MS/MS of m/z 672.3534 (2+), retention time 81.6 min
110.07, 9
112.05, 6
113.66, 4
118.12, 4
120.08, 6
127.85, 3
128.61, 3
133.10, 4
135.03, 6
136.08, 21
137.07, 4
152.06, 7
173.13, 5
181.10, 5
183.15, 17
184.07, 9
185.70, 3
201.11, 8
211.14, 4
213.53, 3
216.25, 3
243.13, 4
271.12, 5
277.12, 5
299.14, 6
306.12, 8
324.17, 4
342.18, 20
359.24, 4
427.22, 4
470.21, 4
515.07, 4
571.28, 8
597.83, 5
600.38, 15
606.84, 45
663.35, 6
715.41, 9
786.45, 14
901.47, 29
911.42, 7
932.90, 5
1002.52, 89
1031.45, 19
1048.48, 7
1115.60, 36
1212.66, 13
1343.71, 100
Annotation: 359.24 = y3 +RAL; 600.38 = y5 +QI; 715.41 = y6 +D; 786.45 = y7 +A; 901.47 = y8 +D; 1002.52 = y9 +T; 1115.60 = y10 +I; 1212.66 = y11 +P; 606.84 = y11++; 342.18 = b3 +MPI; 571.28 = b10++; 597.83 = y11-H2O++; 324.17 = b3-H2O; 201.11 = a2; 183.15 = internal PI-CO; 211.14 = internal PI; 427.22 = internal PITD
Candidates:
#1 MPITDADQIRAL, 99%
Modified residues: none
Elemental formula: C57H98N16O19S
Error: +0.6 ppm
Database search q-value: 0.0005
From protein: DDB1- and CUL4-associated factor 1 (DCAF1, Q9Y4B6)
Species: Homo sapiens
Observed mass: 1342.692 Da

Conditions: Sample: Homo sapiens. The sample: material: primary tumor tissue (rectum); clinical group: rectum adenocarcinoma; extract: HLA class I peptides (W6/32 immunoprecipitation). No protease was added before measurement. Measurements were performed with Orbitrap Ascend as the instrument.